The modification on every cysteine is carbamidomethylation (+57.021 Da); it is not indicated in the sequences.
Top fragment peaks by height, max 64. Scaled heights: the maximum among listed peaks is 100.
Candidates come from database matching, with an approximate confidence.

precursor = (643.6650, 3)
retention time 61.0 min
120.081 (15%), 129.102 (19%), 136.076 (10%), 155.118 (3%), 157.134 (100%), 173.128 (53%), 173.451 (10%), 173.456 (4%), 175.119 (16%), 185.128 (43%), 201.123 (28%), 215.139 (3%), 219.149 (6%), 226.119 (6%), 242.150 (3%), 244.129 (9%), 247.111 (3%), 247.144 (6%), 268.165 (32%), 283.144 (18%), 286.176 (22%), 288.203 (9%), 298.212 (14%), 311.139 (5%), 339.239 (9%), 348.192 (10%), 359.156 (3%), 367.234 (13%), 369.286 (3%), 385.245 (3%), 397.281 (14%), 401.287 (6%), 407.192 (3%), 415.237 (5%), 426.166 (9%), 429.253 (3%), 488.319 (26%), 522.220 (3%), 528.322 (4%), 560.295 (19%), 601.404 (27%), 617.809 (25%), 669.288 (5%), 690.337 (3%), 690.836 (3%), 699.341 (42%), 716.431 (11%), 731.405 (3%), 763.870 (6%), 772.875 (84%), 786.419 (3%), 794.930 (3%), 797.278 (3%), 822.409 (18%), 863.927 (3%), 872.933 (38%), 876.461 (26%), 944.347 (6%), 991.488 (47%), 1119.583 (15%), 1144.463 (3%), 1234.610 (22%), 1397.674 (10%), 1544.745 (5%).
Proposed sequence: AITVFYDKDCDLSIIR
Assignment confidence: very strong, 99%
Precursor mass error: +0.9 ppm; Intensity explained: 87%; Protein: Ketol-acid reductoisomerase (NADP(+)) (ilvC, A0AA86AKT8); Position in protein: 2-17; Species: Sulfurospirillum multivorans; Observed mass: 1927.973 Da; Order not fixed by the main ion series: A1-I2
Peaks accounted for:
120.081	F immonium
136.076	Y immonium
157.134	a2
173.128	int TV-CO
175.119	y1
185.128	b2
201.123	int TV
215.139	int IT
219.149	int VF-CO
244.129	int DK
247.144	int VF
268.165	b3-H2O
283.144	int FY-CO
286.176	b3
288.203	y2
311.139	int FY
348.192	int TVF
359.156	int DKD
367.234	b4-H2O
385.245	b4
401.287	y3
407.192	int YDK
426.166	int FYD
488.319	y4
522.220	int YDKD
560.295	y9++
601.404	y5
617.809	y10++
690.337	y11-H2O++
690.836	y11-H2O++ isotope
699.341	y11++
716.431	y6
763.870	y12-H2O++
772.875	y12++
822.409	y13++
863.927	y14-H2O++
872.933	y14++
876.461	y7
991.488	y8
1119.583	y9
1234.610	y10
1397.674	y11
1544.745	y12

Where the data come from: Species listed for the study: Sulfurospirillum multivorans and Sulfurospirillum cavolei NBRC 109482. Conditions of this sample: material: cells; extract: crude extract, short SDS gel cleanup. The proteins were cleaved with trypsin. MS instrument: Orbitrap Fusion | fragmentation: HCD.